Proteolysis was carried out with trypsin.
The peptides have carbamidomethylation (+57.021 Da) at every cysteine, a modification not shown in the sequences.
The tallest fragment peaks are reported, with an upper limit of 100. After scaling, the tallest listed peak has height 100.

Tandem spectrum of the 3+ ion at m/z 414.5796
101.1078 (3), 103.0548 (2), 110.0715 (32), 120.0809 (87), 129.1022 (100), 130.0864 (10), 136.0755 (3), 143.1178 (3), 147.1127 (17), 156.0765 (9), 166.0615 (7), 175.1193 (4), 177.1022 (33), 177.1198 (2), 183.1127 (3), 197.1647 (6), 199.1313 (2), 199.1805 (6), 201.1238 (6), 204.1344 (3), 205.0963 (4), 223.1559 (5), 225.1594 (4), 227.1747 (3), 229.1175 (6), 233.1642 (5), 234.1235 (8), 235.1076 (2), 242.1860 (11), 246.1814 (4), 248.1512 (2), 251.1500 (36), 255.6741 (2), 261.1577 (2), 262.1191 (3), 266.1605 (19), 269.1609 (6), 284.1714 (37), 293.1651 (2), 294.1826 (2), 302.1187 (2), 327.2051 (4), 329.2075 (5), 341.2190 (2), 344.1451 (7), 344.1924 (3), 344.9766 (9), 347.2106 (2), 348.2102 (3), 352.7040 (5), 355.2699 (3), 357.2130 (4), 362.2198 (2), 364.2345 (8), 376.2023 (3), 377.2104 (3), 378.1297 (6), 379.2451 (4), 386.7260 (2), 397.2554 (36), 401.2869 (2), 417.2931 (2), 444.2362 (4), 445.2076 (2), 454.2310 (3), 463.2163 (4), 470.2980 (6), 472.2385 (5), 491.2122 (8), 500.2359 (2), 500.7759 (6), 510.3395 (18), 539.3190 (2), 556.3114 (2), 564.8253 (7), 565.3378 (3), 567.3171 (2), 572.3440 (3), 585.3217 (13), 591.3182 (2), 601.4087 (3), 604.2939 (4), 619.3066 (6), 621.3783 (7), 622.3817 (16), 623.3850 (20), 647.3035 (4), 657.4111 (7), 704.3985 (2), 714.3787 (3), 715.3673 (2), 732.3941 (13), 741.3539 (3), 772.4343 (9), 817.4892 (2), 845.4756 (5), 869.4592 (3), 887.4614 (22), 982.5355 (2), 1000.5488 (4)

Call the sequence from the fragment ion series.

Precursor: m/z 414.5796; charge: 3+; neutral mass: 1240.717 Da.

Reading from the C-terminal end, the y series starts at water plus a proton (19.018):
y1 147.1127: +128.0949 = K
y2 284.1714: +137.0587 = H
y3 397.2554: +113.0840 = L/I
y4 510.3395: +113.0841 = L/I
y5 657.4111: +147.0716 = F
y6 772.4343: +115.0232 = D
y7 887.4614: +115.0271 = D
y8 1000.5488: +113.0874 = L/I
Gap from the last y ion to MH+: 241.18 = a gap, perhaps K + L/I

b series, read from the N-terminus, starting from a proton (1.007):
b2 242.1860: +241.1787 = a gap, perhaps K + L/I
b3 355.2699: +113.0839 = L/I
b4 470.2980: +115.0281 = D
b5 585.3217: +115.0237 = D
b6 732.3941: +147.0724 = F
b7 845.4756: +113.0815 = L/I
Difference between MH+ less water and the last b ion: 378.24 = a stretch that the mass alone does not identify

The steps fix [gap 241.1787]LDDFLLHK, where a mass stands for residues that they leave open. Leu and Ile weigh the same, so both are written L.

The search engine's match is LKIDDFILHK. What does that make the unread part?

241.1787: LK, 241.179 by calculation
Peptide mass: 1240.718 Da (calculated).

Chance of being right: 0.99
Peak labels: 129.1022 is y1-H2O; 120.0809 is imm. F; 284.1714 is y2; 251.1500 is internal LH; 397.2554 is y3; 110.0715 is imm. H; 887.4614 is y7; 266.1605 is y2-H2O; 510.3395 is y4; 147.1127 is y1; 585.3217 is b5; 732.3941 is b6; 242.1860 is b2; 130.0864 is y1-NH3; 772.4343 is y6; 364.2345 is internal ILH; 491.2122 is internal IDDF; 564.8253 is y9 2+; 657.4111 is y5; 344.1451 is internal IDD; 229.1175 is internal ID; 500.7759 is y8 2+; 378.1297 is internal DDF; 199.1805 is internal IL-CO; 470.2980 is b4; 201.1238 is internal ID-CO; 472.2385 is internal KIDD; 233.1642 is internal FI-CO; 845.4756 is b7; 329.2075 is y5 2+; 223.1559 is internal LH-CO; 379.2451 is y3-H2O; 444.2362 is y7 2+; 1000.5488 is y8; 225.1594 is b2-NH3; 357.2130 is internal KID; 869.4592 is y7-H2O; 227.1747 is internal IL; 101.1078 is imm. K; 714.3787 is b6-H2O; 355.2699 is b3; 704.3985 is a6; 556.3114 is y9-NH3 2+; 255.6741 is y4 2+; 293.1651 is b5 2+; 567.3171 is b5-H2O; 261.1577 is internal FI; 982.5355 is y8-H2O; 199.1313 is y3 2+; 715.3673 is b6-NH3